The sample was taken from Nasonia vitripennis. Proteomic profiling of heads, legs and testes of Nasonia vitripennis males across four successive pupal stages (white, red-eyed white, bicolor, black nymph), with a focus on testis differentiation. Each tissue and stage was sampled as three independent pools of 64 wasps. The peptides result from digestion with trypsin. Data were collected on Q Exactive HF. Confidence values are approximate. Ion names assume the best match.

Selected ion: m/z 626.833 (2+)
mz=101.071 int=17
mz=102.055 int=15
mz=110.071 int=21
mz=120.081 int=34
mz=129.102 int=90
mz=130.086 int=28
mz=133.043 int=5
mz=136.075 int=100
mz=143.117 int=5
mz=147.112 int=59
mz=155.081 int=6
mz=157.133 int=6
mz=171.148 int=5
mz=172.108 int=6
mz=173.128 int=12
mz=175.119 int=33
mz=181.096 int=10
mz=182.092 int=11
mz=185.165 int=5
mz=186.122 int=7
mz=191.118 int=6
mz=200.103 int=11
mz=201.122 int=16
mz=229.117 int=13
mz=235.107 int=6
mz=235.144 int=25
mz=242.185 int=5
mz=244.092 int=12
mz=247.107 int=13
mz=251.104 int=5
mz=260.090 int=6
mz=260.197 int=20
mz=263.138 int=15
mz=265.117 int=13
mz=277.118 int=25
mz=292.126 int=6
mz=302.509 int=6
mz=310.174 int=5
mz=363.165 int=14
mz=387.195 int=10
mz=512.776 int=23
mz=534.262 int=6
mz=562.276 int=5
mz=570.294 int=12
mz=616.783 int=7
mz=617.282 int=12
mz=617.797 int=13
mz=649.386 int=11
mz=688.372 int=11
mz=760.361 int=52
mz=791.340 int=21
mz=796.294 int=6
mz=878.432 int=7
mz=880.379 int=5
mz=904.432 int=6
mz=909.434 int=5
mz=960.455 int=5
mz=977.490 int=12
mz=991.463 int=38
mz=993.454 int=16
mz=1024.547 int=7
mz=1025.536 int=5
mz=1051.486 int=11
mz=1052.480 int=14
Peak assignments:
- 102.06: imm E
- 120.08: imm F
- 129.10: y1-H2O
- 130.09: y1-NH3
- 133.04: imm C(cam)
- 147.11: y1
- 201.12: a2
- 229.12: b2
- 242.19: y2-H2O
- 260.20: y2
- 512.78: y8^2
- 570.29: y9^2
- 649.39: y5
- 993.45: b8
- 1024.55: y8
Plausible peptides: {"LDSC(+57.02)KELFIK": "99%"}
Modified residues: carbamidomethylation on C4
Chemical formula: C56H93N13O17S
Intensity explained: 35%
Bonds covered: 5 of 9
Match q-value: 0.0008
Source protein: Heat shock protein 83 (A0A7M7J988)
Residues: 66-75
Neutral mass: 1251.651 Da
Likely co-fragmented peptide: QAYQPEFPDR, charge 2, m/z 625.79; its peaks: y1 175.12, b2 200.10, b3 363.17, y3 387.20, y4 534.26, y6 760.36, y8 1051.49